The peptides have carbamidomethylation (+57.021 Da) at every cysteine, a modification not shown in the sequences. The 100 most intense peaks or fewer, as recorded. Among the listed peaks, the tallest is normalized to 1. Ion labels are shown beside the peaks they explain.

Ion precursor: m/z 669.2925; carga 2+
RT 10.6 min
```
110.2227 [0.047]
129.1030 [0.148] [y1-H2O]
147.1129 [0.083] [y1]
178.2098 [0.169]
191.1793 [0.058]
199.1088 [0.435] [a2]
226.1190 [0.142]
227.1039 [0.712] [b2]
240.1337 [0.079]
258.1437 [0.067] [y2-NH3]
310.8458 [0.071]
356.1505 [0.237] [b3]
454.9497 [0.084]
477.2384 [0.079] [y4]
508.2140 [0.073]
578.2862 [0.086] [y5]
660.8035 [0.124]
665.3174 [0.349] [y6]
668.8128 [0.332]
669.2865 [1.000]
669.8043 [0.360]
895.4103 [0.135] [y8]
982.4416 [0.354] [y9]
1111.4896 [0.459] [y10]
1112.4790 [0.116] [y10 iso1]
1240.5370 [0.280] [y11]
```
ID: PEESTESTDSQK
Est. probability: 99%
PTMs: none | Theoretical neutral mass: 1336.5630 Da | Explained intensity: 58% | Backbone bonds with an ion: 8 of 11 | Stretches of unproven order: T5-E6, D9-Q11

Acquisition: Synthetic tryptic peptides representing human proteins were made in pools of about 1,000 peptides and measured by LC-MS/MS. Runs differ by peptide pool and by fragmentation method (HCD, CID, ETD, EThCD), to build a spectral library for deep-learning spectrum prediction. Recorded for this sample: run type: standard; material: synthetic tryptic peptide pool. Instrument: Orbitrap Fusion ETD; fragmentation: HCD. Sample: chemically synthesised peptides.